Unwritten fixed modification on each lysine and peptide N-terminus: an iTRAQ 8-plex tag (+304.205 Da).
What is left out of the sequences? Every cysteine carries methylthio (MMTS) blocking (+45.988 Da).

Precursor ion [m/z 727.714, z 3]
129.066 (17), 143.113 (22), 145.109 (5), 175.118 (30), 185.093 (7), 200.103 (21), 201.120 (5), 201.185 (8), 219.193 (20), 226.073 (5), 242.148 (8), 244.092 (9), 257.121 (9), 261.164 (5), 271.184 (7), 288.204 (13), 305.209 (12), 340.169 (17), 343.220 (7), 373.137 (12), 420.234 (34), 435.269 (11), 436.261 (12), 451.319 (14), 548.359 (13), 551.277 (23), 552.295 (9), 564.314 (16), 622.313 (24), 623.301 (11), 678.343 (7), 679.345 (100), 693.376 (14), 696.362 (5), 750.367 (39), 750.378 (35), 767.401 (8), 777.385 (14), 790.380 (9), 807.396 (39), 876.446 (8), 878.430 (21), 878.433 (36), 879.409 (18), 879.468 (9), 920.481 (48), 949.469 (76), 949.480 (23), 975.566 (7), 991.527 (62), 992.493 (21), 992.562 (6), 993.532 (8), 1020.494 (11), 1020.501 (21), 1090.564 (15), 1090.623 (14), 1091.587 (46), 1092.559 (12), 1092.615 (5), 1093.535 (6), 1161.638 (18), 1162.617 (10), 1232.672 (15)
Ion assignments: 679.345 = b4 | 949.469 = b7 | 991.527 = y8 | 920.481 = y7 | 807.396 = y6 | 878.433 = b6 | 750.378 = b5 | 420.234 = b1 | 175.118 = y1 | 622.313 = b3 | 551.277 = b2 | 200.103 = int. AQ | 1020.501 = b8 | 1161.638 = y10 | 129.066 = int. AG | 564.314 = y4 | 1232.672 = y11 | 288.204 = y2 | 373.137 = int. NEE | 435.269 = y3 | 244.092 = int. NE | 790.380 = y6-NH3 | 242.148 = int. AAV
Match: DMAGAQAAAVALNEEFLR [near certain]
Calculated monoisotopic mass: 2180.1203 Da; Share of listed intensity explained: 57%; Protein match: Desmoglein-2 (DSG2, Q14126); Position in protein: 756-773; Organism: Homo sapiens; Measured neutral mass: 2180.120 Da

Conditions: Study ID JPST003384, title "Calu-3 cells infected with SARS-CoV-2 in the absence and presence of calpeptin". In terms of species, the sample is from Homo sapiens. Cell lysate proteins digested and fractionated (apparently cation exchange, CEX fractions); 85 min LC gradient on a TripleTOF 5600. The sample: strain: Calu-3; material: cells. The digesting enzyme was trypsin. The instrument used was TripleTOF 5600.